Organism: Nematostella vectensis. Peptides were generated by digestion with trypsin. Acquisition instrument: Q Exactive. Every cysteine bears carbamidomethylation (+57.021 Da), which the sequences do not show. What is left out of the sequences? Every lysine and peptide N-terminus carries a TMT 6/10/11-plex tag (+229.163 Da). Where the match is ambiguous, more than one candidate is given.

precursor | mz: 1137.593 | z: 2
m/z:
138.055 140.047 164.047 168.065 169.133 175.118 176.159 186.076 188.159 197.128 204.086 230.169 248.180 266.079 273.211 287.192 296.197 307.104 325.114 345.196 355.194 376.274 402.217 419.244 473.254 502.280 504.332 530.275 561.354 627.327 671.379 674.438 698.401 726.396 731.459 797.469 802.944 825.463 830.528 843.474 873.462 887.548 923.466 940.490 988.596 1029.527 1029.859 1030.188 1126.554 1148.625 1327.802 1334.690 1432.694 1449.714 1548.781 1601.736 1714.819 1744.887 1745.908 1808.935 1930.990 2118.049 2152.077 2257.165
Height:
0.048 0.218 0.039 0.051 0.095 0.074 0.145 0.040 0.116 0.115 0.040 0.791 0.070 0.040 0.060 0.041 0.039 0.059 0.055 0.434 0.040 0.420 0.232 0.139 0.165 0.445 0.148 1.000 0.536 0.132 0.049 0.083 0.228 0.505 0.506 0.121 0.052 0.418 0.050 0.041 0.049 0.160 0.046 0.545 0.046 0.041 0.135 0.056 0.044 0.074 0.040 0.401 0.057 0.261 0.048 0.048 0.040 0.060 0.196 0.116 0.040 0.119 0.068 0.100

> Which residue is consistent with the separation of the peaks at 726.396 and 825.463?
Taking the difference yields 99.067, in agreement with valine (V), residue mass 99.068.

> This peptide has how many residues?
Peptide length = 18 residues.

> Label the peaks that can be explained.
376.274 y1, 504.332 y2, 561.354 y3, 674.438 y4, 731.459 y5, 830.528 y6, 887.548 y7, 988.596 y8, 1148.625 y9, 1334.690 y11, 1449.714 y12, 1548.781 y13, 345.196 b1, 402.217 b2, 530.275 b3, 627.327 b4, 726.396 b5, 825.463 b6, 940.490 b7, 1126.554 b9, 1432.694 y12-NH3, 923.466 b7-NH3, 502.280 a3, 698.401 a5, 797.469 a6, 169.133 PV-CO internal, 197.128 PV internal, 296.197 PVV internal, 230.169 intact tag

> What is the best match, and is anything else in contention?
* DGQPVVN[Deamidated]GECTGVGIGQK, 0.99

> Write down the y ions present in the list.
y1, y2, y3, y4, y5, y6, y7, y8, y9, y11, y12 and y13.